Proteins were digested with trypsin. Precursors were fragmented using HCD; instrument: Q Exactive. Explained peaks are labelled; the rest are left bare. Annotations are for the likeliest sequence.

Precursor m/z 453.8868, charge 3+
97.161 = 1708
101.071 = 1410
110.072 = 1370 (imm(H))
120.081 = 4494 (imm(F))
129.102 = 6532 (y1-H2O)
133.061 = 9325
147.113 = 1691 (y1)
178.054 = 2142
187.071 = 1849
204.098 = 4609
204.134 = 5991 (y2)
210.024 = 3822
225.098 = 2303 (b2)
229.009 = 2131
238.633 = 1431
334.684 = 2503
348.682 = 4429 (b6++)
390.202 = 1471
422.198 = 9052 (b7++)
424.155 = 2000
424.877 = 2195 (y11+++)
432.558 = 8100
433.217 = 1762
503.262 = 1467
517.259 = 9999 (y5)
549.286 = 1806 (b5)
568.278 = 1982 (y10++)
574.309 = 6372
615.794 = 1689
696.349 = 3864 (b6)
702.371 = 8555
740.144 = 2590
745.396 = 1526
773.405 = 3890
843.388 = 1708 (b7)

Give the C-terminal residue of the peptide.
It is lysine (K).

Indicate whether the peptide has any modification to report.
Yes, this peptide has oxidation on M7.

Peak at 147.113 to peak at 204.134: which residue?
The spacing comes out at 57.021. That corresponds to glycine (G), residue mass 57.021.

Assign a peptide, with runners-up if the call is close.
SHRPAFM(ox)PSEGK
Estimated probability: 99%